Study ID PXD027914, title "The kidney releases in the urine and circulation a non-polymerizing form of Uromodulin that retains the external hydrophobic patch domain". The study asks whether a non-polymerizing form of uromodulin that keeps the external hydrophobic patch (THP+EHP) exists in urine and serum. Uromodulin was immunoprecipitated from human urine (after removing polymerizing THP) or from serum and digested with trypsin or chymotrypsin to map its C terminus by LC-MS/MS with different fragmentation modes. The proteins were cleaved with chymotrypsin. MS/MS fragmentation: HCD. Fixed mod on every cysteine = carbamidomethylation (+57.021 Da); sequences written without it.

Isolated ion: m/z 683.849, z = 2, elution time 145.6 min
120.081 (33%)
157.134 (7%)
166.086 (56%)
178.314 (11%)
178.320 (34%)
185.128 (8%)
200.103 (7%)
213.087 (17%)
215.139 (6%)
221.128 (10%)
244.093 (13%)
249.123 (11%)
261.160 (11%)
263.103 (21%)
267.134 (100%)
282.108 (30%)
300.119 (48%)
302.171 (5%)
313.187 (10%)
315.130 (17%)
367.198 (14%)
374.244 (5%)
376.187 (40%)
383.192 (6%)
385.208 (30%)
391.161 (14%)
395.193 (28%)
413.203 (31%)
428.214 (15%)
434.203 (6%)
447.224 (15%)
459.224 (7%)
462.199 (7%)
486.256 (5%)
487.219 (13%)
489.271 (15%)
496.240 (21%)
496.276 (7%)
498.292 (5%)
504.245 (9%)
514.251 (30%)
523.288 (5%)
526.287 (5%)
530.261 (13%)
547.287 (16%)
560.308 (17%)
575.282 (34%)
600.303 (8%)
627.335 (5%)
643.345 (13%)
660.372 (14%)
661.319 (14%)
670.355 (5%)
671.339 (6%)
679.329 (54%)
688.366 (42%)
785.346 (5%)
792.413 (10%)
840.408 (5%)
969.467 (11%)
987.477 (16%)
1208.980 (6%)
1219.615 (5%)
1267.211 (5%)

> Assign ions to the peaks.
y1 +F 166.086; y2 +T 267.134; y6 679.329; y7 +L 792.413; b2 +LA 185.128; b3 +Q 313.187; b4 +D 428.214; b5 +F 575.282; b6 +L 688.366; b9 +PDS 987.477; y2-H2O 249.123; y6-H2O 661.319; b6-H2O 670.355; b6-NH3 671.339; b9-H2O 969.467; a2 157.134; a5 547.287; a6 660.372; internal-PDS-H2O 282.108; internal-PDS 300.119; internal-SIT 302.171; internal-AQD 315.130; internal-DFL 376.187; internal-QDF 391.161; internal-LPDS 413.203; internal-AQDF 462.199; internal-QDFL 504.245; internal-PDSIT 514.251; imm. F 120.081

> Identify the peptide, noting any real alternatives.
  LAQDFLPDSITF (0.99)